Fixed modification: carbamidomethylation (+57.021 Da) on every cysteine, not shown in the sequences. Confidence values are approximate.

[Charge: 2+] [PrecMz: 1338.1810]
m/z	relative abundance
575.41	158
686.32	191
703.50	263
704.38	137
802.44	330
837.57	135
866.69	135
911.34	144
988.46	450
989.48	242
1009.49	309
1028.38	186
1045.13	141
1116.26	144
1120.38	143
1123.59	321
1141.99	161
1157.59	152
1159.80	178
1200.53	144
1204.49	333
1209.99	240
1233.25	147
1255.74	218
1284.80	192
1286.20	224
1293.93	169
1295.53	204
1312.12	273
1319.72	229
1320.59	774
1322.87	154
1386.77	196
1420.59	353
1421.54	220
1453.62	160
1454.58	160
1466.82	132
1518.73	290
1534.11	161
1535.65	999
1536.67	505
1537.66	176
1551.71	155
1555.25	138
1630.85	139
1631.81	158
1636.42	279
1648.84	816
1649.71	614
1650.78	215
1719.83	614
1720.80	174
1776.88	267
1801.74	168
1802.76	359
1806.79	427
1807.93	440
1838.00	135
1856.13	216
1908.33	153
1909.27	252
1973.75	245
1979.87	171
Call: ILLLDEATSALDTDSESVVQEALDK
Chance of being right: 0.99
Other candidates: n/a
Chemical formula: C114H191N27O46
Mass error: +1.4 ppm
Explained intensity: 53%
Bonds covered: 11 of 24
Order not shown by the fragments: I1-T8, S15-E16, S17-V18, E21-K25
Assignments: y14 (1535.65) | y15 (1648.84) | y15 isotope (1649.71) | y16 (1719.83) | y14 isotope (1536.67) | y9 (988.46) | y17 isotope (1807.93) | y17 (1806.79) | y13 (1420.59) | y11 (1204.49) | y7 (802.44) | b10-H2O (1009.49) | y14-NH3 (1518.73) | y6 (703.50) | y9 isotope (989.48) | y12 (1319.72) | y13 isotope (1421.54) | b12 (1255.74) | y6-NH3 (686.32) | y16 isotope (1720.80) | b14-H2O (1453.62) | b14-H2O isotope (1454.58) | y5 (575.41) | y15-NH3 (1631.81) | y15-H2O (1630.85) | y6 isotope (704.38)

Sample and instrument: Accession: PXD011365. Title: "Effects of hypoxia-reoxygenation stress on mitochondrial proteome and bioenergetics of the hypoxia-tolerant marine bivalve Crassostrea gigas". Derived from Magallana gigas. Sample conditions: material: gill mitochondria; extract: phosphoprotein-enriched mitochondrial proteins. Digest: trypsin. The fragment scans are low resolution (about ±0.5 m/z).